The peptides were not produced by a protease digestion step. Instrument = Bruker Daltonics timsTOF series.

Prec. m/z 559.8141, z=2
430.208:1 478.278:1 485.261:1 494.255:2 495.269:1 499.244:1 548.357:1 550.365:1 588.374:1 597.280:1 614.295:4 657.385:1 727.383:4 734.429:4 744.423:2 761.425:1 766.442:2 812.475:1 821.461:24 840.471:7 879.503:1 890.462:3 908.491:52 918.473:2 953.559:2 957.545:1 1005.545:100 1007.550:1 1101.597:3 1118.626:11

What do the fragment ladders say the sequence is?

The precursor at m/z 559.8141, charge 2+, has a neutral mass of 1117.614 Da.

y series, read from the C-terminus, starting from water plus a proton (19.018):
y? 548.357: +529.339 = residues not identified by this step
y? 734.429: +186.072 = W
y? 821.461: +87.032 = S
y? 908.491: +87.030 = S
y? 1005.545: +97.054 = P
Last y ion to MH+: 113.08 = L/I

b series, read from the N-terminus, starting from a proton (1.007):
b? 727.383: +726.376 = residues not identified by this step
b? 840.471: +113.088 = L/I
b? 953.559: +113.088 = L/I
What is left from the last b ion to MH+ less water: 147.05 = F

The complement of y 548.357 lies 156.11 from b 727.383: R

The matching peptide is IPSSWRLLF; 1117.628 Da is its calculated mass. These steps cannot tell L from I.

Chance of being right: 0.99
Peaks accounted for:
548.357	y4
734.429	y5
821.461	y6
908.491	y7
1005.545	y8
727.383	b6
840.471	b7
953.559	b8
812.475	a7
1118.626	precursor
614.295	int PSSWR